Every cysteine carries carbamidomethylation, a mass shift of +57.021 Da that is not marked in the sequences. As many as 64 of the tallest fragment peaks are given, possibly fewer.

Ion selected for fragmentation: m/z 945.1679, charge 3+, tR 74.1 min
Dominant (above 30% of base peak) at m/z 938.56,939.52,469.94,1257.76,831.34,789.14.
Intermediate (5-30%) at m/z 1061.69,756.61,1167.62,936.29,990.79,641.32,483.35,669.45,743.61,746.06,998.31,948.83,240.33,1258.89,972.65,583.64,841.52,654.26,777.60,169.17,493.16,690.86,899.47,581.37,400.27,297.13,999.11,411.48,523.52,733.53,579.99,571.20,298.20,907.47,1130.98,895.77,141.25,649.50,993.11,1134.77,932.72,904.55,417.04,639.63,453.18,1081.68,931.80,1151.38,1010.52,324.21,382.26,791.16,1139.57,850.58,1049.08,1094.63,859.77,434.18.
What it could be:
1. YRIEESLGLPVPAAGISAAPAESAPNPR: high
Chemical formula: C125H201N35O40 | Backbone bonds with an ion: 10 of 27 | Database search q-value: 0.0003 | Precursor neutral mass: 2832.482 Da | Residues the ladder does not order: Y1-L9, P12-A14, S17-A19, A21-E22, S23-A24, P25-R28
Interpreted peaks: {"938.56": "y9", "469.94": "y9²⁺", "1257.76": "b11 or y26²⁺", "789.14": "y17²⁺", "1061.69": "b9", "1167.62": "y12", "641.32": "y6", "483.35": "y4", "669.45": "y14²⁺", "948.83": "b19²⁺", "841.52": "y8", "777.60": "b15²⁺", "579.99": "b10²⁺"}

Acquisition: Organism(s): Methylorubrum extorquens PA1. Sample details: strain: PA1; material: bacterial cells. Protease used: trypsin. The instrument in this experiment was Orbitrap Fusion; ions were fragmented by HCD. The fragment scans are low resolution (about ±0.5 m/z).